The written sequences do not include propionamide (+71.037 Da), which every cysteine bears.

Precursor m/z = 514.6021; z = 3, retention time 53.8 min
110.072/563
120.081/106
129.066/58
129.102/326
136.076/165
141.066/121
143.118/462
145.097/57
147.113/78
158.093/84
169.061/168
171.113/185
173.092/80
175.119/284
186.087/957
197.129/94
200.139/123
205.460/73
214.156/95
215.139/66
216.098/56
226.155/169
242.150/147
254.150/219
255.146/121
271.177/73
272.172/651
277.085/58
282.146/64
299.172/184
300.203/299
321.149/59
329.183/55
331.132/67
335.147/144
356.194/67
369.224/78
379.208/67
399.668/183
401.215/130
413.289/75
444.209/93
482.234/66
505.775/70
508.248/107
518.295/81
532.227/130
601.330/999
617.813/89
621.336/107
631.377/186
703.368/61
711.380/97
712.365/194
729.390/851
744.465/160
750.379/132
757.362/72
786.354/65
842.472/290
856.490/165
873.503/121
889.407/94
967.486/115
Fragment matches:
* 175.119 = y1
* 518.295 = y4
* 631.377 = y5
* 744.465 = y6
* 873.503 = y7
* 532.227 = b5
* 335.147 = b6^2
* 399.668 = b7^2
* 158.093 = y1-NH3
* 271.177 = y2-NH3
* 110.072 = imm H
Peptide call: HHDAAHEIIETIR, 0.99
Calculated mass: 1540.7746 Da; Error: +6.4 ppm; Explained intensity: 18%; Bond coverage: 6 of 12; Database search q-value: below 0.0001; Organism: Homo sapiens; Order not fixed by the main ion series: H1-A5, E10-I12

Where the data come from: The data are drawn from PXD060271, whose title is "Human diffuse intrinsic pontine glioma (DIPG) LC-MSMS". The biological source of the sample is Homo sapiens. The protein sample was treated with trypsin for digestion. Mass spectrometer: Q Exactive HF. Fragmentation method: HCD.